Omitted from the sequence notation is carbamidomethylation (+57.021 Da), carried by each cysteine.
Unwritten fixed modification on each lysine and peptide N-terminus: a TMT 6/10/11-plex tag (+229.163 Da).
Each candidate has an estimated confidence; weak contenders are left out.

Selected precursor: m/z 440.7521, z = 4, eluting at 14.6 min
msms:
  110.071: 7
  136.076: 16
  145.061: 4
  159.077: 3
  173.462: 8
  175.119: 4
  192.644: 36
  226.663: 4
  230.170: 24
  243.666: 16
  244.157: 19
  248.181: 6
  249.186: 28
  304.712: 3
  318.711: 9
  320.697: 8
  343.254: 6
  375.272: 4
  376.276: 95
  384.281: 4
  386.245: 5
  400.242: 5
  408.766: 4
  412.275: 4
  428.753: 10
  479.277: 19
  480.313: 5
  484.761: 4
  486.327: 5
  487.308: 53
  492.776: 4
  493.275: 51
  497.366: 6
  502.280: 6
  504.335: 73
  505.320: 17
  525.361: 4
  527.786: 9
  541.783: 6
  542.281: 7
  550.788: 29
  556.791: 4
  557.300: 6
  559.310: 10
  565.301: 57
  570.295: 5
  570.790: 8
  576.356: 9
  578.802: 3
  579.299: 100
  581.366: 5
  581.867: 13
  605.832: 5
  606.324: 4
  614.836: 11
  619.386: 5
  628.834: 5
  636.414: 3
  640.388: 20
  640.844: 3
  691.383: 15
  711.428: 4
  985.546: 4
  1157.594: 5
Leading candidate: RLHYGEN(deam)GVQK
Estimated probability: 99%
Modifications: deamidation on N7; Theoretical neutral mass: 1758.9783 Da; Precursor mass error: +0.6 ppm; Share of listed intensity explained: 59%; Bonds covered: 8 of 10; Protein match: Semenogelin-1 (SEMG1, P04279); Order not shown by the fragments: R1-H3
Identified fragments: y1 (376.276); y2 (504.335); b3 (636.414); b3(2+) (318.711); b4(2+) (400.242); b5(2+) (428.753); b6 (985.546); b6(2+) (493.275); b7(2+) (550.788); b8 (1157.594); b8(2+) (579.299); b9(2+) (628.834); y2-18 (486.327); y2-17 (487.308); y2-17(2+) (244.157); b3-17 (619.386); b6-17(2+) (484.761); b7-18(2+) (541.783); b8-18(2+) (570.295); b8-17(2+) (570.790); immonium H (110.071); immonium Y (136.076); cleaved tag (230.170); b7-18(2+) iso1 (542.281)

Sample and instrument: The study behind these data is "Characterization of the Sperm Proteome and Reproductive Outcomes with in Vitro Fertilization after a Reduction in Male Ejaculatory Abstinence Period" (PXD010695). The biological material was derived from Homo sapiens. Recorded for this sample: material: sperm from semen; clinical group: normal. Proteins were digested with trypsin. The measurements used Orbitrap Fusion as the mass spectrometer and HCD for fragmentation.